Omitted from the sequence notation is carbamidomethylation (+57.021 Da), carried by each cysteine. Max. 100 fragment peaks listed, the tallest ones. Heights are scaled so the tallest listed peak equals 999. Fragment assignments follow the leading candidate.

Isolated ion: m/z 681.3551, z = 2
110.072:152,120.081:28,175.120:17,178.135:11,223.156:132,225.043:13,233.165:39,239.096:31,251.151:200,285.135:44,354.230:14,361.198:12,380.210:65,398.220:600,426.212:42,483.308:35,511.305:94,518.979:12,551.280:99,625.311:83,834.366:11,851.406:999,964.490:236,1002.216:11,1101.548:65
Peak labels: 110.072 imm(H), 120.081 imm(F), 175.120 y1, 223.156 internal HL-CO, 233.165 a2, 251.151 internal HL, 285.135 internal FH, 361.198 y2, 380.210 b3-H2O, 398.220 b3, 426.212 y6^2, 483.308 a4, 511.305 b4, 551.280 y8^2, 625.311 y4, 851.406 y6, 964.490 y7, 1101.548 y8
Call: LFHLPEYTWR
Assignment confidence: 0.99
Calculated monoisotopic mass: 1360.6928 Da
Precursor mass error: +2.1 ppm
Intensity explained: 97%
Protein match: TNFAIP3-interacting protein 1 (TNIP1, Q15025)
Position in protein: 590-599
Species: Homo sapiens
Measured neutral mass: 1360.696 Da

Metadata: Taxonomy: Homo sapiens. The enzyme used for digestion was trypsin. Fragmentation by HCD.